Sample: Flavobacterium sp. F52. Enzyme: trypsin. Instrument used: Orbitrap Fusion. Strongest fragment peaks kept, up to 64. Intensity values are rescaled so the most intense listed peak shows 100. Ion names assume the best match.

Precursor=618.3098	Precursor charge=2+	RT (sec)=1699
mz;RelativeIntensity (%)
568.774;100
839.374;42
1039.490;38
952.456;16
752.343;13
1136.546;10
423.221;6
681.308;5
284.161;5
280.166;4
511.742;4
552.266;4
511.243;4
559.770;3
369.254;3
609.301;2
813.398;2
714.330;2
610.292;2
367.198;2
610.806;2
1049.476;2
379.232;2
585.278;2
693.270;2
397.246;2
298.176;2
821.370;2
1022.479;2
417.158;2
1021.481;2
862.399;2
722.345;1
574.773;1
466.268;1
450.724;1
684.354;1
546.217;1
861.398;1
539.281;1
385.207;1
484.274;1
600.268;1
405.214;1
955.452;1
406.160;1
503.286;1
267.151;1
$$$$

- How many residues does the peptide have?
  11 residues in total.

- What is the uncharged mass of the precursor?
  1234.605 Da [(m/z − 1.00728) × 2].

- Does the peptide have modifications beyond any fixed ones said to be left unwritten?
  Negative.

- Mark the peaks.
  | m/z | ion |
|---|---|
| 280.166 | int(PSI-H2O) |
| 284.161 | b3 |
| 298.176 | int(PSI) |
| 379.232 | b4-H2O |
| 385.207 | int(PSIS) |
| 397.246 | b4 |
| 405.214 | y3-H2O |
| 406.160 | int(EEF) |
| 417.158 | int(SAEE) |
| 423.221 | y3 |
| 466.268 | b5-H2O |
| 484.274 | b5 |
| 511.243 | y9-H2O²⁺ |
| 511.742 | y9-NH3²⁺ |
| 552.266 | y4 |
| 559.770 | y10-H2O²⁺ |
| 568.774 | y10²⁺ |
| 609.301 | p-H2O²⁺ |
| 681.308 | y5 |
| 684.354 | b7 |
| 752.343 | y6 |
| 813.398 | b8 |
| 821.370 | y7-H2O |
| 839.374 | y7 |
| 952.456 | y8 |
| 1021.481 | y9-H2O |
| 1022.479 | y9-H2O 13C |
| 1039.490 | y9 |
| 1136.546 | y10 |

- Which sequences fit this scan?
  VPSISAEEFEK - 0.99

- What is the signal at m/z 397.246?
  Ion b4 is the peak at m/z 397.246: the first 4 residues (VPSI), charge 1+.

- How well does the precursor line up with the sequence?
  Theoretical m/z = 618.3113, thus error = -2.5 ppm.

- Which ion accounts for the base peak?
  m/z 568.774 = y10²⁺; the last 10 residues (PSISAEEFEK), charge 2+.